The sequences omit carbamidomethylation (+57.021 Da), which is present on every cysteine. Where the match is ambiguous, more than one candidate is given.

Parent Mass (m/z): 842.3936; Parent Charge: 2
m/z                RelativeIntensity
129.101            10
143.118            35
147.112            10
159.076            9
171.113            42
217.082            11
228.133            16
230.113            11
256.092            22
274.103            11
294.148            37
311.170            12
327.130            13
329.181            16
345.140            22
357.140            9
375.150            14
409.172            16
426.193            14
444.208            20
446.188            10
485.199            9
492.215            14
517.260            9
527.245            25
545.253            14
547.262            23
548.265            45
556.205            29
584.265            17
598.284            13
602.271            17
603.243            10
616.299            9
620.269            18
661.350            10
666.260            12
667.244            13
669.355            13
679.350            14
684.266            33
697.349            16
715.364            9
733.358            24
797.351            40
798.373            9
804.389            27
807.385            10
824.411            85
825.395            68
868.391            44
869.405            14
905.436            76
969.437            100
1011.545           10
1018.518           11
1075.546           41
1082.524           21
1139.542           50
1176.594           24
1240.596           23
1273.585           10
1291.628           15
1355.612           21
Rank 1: VAGTDTGITALQM(ox)DM(ox)K
ID confidence: 90%
Mods: oxidation on M13 and oxidation on M15 | Elemental formula: C68H118N18O27S2 | Precursor error: -7.6 ppm | Share of listed intensity explained: 72% | Bond coverage: 14 of 15 | Observed mass: 1682.773 Da | Order not fixed by the main ion series: V1-A2
Peak identities:
ion	m/z
y(8)	969.44
y(8)-64	905.44
y(10)	1139.54
y(7)	868.39
b(2)	171.11
y(10)-64	1075.55
y(6)	797.35
y(2)	294.15
a(2)	143.12
y(5)	684.27
y(4)	556.21
y(7)-64	804.39
b(6)-18	527.25
y(6)-64	733.36
y(11)-64	1176.59
y(11)	1240.60
int(AGTD)	345.14
int(GTD-18)	256.09
y(9)	1082.52
y(12)	1355.61
b(5)	444.21
y(5)-64	620.27
b(7)	602.27
b(7)-18	584.27
b(3)	228.13
b(8)-18	697.35
y(3)	409.17
b(4)	329.18
b(5)-18	426.19
int(GTDT)	375.15
b(6)	545.25
y(5)-17	667.24
b(4)-18	311.17
y(5)-18	666.26
int(GTD)	274.10
int(TD)	217.08
int(AGT)	230.11
y(9)-64	1018.52
y(1)	147.11
y(1)-18	129.10
a(6)	517.26
int(GT)	159.08
b(8)	715.36

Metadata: Sample species: Phormidium sp. OSCR. Sample details: material: cell pellet; treatment: 13C-bicarbonate (2% 13C); setting: stirred photobioreactor, 16:8 h light:dark. For digestion, trypsin was used. Which instrument and fragmentation? Q Exactive and HCD.